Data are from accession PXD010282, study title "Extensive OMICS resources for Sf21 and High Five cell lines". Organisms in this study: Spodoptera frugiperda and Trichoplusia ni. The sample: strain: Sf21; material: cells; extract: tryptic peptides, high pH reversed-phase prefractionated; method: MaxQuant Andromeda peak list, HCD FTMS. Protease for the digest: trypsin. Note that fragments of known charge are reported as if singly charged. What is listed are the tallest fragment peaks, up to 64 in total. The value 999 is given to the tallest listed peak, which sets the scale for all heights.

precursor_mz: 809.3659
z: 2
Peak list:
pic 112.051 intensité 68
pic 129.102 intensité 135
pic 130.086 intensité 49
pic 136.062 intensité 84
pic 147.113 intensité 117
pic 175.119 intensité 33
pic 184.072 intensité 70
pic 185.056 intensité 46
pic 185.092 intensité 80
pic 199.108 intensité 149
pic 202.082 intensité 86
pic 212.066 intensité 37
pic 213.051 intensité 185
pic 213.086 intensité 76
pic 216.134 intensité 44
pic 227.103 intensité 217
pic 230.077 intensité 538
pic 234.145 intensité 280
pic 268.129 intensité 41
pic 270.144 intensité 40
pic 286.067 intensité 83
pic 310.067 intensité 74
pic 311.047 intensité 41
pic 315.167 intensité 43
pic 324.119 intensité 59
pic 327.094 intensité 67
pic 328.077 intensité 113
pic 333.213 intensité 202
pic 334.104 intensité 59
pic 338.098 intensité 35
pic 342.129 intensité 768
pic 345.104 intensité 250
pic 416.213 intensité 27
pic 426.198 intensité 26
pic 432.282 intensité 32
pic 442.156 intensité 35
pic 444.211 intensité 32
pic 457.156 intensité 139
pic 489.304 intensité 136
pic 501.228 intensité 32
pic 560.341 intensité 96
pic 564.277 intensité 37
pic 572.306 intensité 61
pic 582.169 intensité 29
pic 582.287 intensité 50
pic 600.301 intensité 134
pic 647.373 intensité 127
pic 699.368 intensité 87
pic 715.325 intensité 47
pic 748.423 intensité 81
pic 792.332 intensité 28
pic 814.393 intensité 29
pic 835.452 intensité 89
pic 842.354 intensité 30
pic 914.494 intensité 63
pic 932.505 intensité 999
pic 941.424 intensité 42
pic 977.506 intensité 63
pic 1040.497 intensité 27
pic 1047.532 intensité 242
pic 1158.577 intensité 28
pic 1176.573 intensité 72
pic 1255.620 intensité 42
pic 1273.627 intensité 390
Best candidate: NDDPEDPSTSAGVVSK
Chance of being right: 0.99
Modified residues: none
Molecular formula: C65H104N18O30
Error: +0.4 ppm
Backbone bonds with an ion: 14 of 15
Taxon: Spodoptera frugiperda
Order not shown by the fragments: N1-D2
Fragment assignments: 147.113: y1 | 234.145: y2 | 333.213: y3 | 432.282: y4 | 489.304: y5 | 560.341: y6 | 647.373: y7 | 748.423: y8 | 835.452: y9 | 932.505: y10 | 1047.532: y11 | 1176.573: y12 | 1273.627: y13 | 230.077: b2 | 345.104: b3 | 442.156: b4 | 129.102: y1-H2O | 130.086: y1-NH3 | 216.134: y2-H2O | 914.494: y10-H2O | 1255.620: y13-H2O | 212.066: b2-H2O | 213.051: b2-NH3 | 327.094: b3-H2O | 328.077: b3-NH3 | 202.082: a2 | 185.092: PS internal | 199.108: PE-CO internal | 213.086: DP internal | 227.103: PE internal | 315.167: SAGV internal | 324.119: DPE-H2O internal | 342.129: DPE internal | 444.211: PSTSA internal | 457.156: DDPE internal | 501.228: PSTSAG internal